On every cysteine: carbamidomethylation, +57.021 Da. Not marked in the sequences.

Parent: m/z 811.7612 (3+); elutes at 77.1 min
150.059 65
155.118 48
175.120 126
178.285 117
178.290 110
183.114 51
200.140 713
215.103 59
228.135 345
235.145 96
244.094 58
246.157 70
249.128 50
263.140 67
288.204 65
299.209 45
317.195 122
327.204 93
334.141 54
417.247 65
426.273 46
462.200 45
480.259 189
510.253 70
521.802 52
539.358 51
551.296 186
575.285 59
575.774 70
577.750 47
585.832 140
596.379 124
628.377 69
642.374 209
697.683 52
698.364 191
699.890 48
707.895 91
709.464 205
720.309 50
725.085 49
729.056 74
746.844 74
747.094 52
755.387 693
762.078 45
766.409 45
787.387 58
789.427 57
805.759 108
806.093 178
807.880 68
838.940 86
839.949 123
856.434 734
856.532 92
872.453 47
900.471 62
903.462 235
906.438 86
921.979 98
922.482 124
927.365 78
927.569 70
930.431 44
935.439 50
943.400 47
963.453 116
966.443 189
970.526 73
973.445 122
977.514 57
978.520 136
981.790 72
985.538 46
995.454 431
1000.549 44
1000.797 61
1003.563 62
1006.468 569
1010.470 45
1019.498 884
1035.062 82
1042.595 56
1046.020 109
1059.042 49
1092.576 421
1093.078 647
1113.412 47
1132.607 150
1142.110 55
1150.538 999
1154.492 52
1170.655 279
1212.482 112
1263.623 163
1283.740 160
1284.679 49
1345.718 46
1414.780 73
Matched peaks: 175.120 is y1 +R, 246.157 is y2 +A, 317.195 is y3 +A, 480.259 is y4 +Y, 551.296 is y5 +A, 698.364 is y6 +F, 755.387 is y7 +G, 856.434 is y8 +T, 1019.498 is y9 +Y, 510.253 is y9++, 1150.538 is y10 +M, 575.774 is y10++, 1263.623 is y11 +I, 299.209 is b3 +GLK, 596.379 is b6 +PTV, 709.464 is b7 +I, 856.532 is b8 +F, 927.569 is b9 +A, 1042.595 is b10 +D, 521.802 is b10++, 1170.655 is b11 +Q, 585.832 is b11++, 1283.740 is b12 +I, 642.374 is b12++, 1414.780 is b13 +M, 707.895 is b13++, 789.427 is b14++ +Y, 839.949 is b15++ +T, 977.514 is b18++ +GFA, 1059.042 is b19++ +Y, 805.759 is precursor-H2O+++, 806.093 is precursor-NH3+++, 244.094 is internal-DQ, 327.204 is internal-KPT, 334.141 is internal-FAD, 426.273 is internal-KPTV, 462.200 is internal-FADQ
Interpretation: GLKPTVIFADQIMYTGFAYAAR
Estimated confidence: 99%
Calculated mass: 2432.2562 Da | Share of listed intensity explained: 49% | Cleavages seen: 17 of 21 | From protein: DNA-directed RNA polymerase subunit beta' (rpoC, P0A8T8) | Protein positions: 613-634 | Precursor neutral mass: 2432.262 Da | Order not shown by the fragments: G1-K3, P4-V6

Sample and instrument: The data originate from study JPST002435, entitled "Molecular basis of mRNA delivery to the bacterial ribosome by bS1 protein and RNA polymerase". The biological source of the sample is Escherichia coli. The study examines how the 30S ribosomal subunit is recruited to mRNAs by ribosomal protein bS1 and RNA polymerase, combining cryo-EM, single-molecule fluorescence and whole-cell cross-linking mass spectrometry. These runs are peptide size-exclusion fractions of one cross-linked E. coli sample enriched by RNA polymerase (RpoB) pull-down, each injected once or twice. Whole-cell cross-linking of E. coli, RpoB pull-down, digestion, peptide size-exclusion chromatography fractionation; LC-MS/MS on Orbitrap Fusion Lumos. Recorded for this sample: fraction: peptide SEC fraction 7. The enzyme used for digestion was trypsin. Instrument and fragmentation method: Orbitrap Fusion Lumos, HCD.